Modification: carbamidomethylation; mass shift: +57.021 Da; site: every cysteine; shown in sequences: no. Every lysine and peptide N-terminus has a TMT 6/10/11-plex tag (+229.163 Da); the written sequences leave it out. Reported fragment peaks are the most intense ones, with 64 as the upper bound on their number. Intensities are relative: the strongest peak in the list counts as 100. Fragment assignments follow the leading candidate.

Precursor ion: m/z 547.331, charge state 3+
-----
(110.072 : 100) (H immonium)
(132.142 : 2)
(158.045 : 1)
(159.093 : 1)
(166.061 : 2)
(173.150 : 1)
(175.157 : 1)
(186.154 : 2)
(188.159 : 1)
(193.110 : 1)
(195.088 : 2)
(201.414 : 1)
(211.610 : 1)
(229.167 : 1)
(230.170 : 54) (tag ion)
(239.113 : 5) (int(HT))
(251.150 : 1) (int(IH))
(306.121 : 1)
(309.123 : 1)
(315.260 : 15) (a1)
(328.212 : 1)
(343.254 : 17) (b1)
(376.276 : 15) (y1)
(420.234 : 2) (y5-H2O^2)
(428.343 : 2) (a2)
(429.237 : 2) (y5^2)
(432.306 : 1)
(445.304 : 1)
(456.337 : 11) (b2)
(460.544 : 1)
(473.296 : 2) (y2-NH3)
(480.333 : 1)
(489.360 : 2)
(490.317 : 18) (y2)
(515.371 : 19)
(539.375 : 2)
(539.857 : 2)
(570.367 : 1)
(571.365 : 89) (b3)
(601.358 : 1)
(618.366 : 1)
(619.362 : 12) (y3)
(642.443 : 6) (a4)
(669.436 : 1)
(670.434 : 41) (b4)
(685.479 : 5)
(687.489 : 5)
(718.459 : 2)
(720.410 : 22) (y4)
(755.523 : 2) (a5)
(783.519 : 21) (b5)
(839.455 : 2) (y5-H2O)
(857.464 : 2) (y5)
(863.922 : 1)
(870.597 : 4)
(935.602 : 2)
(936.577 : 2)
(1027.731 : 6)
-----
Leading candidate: LLDVIHTENK [firm]
Molecular formula: C68[13C]8H128N16[15N]2O21 | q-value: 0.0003 | From protein: Cyclin-dependent kinase 2 (CDK2, P24941) | Species: Homo sapiens | Observed mass: 1638.971 Da

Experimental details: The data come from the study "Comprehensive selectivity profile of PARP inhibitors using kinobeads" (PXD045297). The analysed material came from Homo sapiens. Experimental condition: material: lysate mix of HEK293, K-562, HepG2 cells and placenta; method: kinobeads pull-down, TMT labelled. The digestion used trypsin.